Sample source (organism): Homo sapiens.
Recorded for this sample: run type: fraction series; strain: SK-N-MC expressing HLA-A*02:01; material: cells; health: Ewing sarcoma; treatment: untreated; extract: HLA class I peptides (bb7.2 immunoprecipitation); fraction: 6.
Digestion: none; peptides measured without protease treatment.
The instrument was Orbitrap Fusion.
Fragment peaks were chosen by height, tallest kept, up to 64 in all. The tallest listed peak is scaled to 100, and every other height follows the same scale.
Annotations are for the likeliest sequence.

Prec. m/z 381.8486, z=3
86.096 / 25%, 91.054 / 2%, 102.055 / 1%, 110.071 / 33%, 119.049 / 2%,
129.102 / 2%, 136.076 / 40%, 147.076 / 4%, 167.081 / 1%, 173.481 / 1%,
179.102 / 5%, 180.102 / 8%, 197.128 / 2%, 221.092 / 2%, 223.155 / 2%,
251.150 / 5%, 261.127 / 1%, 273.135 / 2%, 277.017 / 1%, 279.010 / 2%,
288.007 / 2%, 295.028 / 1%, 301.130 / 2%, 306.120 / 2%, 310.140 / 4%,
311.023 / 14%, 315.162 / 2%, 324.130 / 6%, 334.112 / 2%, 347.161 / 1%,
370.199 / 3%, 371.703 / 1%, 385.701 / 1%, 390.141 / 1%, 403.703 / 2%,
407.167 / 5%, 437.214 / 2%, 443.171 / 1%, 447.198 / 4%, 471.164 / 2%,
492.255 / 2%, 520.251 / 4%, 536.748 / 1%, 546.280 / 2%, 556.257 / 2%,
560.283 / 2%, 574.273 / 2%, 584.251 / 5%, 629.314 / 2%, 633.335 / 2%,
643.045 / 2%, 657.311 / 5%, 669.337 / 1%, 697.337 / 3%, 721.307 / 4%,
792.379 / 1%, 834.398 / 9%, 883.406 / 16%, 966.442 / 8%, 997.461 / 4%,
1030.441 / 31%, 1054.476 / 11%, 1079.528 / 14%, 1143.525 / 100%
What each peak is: imm(L/I) = 86.10, imm(E) = 102.06, imm(H) = 110.07, imm(Y) = 136.08, y2 = 147.08, b2-CH4SO = 197.13, int YG = 221.09, int HI-CO = 223.16, int HI = 251.15, b2 = 261.13, int HY-CO = 273.14, int HY = 301.13, int GEH-H2O = 306.12, y3 = 310.14, int GEH = 324.13, int GEHI = 437.21, int M(+15.99)GEH = 471.16, b5-CH4SO = 520.25, a5 = 556.26, y5 = 560.28, b5 = 584.25, b6-CH4SO = 633.34, a6 = 669.34, b6 = 697.34, b7 = 834.40, y8 = 883.41, y9-CH4SO = 966.44, b8 = 997.46, y9 = 1030.44, b9 = 1054.48, prec = 1143.53
Best match: LM(+15.99)GEHIHYGA
Estimated probability: 0.99
Calculated monoisotopic mass: 1142.5179 Da
Precursor mass error: +5.3 ppm
Share of listed intensity explained: 77%
Cleavages seen: 7 of 9
From protein: Cbp/p300-interacting transactivator 2 (CITED2, Q99967)
Observed mass: 1142.524 Da
Order not fixed by the main ion series: G3-H5